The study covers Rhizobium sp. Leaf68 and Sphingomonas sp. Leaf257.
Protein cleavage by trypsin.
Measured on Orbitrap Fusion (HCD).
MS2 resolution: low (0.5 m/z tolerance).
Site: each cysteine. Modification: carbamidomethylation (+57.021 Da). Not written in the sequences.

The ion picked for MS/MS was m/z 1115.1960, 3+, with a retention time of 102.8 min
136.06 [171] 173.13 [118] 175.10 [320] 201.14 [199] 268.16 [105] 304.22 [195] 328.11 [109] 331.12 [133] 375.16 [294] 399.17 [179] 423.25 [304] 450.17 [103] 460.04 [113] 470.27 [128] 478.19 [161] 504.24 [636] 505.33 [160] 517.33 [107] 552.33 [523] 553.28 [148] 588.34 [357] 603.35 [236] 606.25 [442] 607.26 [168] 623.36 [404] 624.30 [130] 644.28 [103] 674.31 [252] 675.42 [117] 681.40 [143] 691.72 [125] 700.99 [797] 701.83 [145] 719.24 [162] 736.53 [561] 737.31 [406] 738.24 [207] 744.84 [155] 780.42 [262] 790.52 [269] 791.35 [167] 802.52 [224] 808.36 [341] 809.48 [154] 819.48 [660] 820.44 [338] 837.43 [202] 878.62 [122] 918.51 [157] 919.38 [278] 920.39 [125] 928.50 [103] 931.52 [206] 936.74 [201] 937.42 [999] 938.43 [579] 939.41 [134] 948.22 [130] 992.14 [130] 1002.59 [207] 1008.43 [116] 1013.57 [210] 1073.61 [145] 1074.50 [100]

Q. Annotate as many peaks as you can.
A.
- 175.10: y1 +R
- 304.22: y2 +E
- 375.16: y3 +A
- 504.24: y4 +E
- 603.35: y5 +V
- 674.31: y6 +A
- 802.52: y7 +Q
- 931.52: y8 +E
- 1002.59: y9 +A
- 1073.61: y10 +A
- 700.99: y13²⁺ +PTE
- 736.53: y14²⁺ +A
- 928.50: y18²⁺
- 331.12: b4
- 478.19: b5 +F
- 606.25: b7 +GA
- 808.36: b9 +MA
- 937.42: b10 +E
- 588.34: b7-H2O
- 919.38: b10-H2O
- 878.62: b18-H2O²⁺
- 450.17: a5
- 505.33: y4 iso1
- 607.26: b7 iso1
- 675.42: y6 iso1
- 809.48: b9 iso1
- 920.39: b10-H2O iso1
- 938.43: b10 iso1
- 1074.50: y10 iso1

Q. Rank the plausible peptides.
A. SGADFGAMAEPPVEEALTVAPTEAAEQAVEAER - confident

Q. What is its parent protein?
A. Small ribosomal subunit protein uS2 (rpsB, A0A147J5C0, Sphingomonas sanguinis), residues 233 to 265.

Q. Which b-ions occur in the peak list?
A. b4, b5, b7, b9 and b10.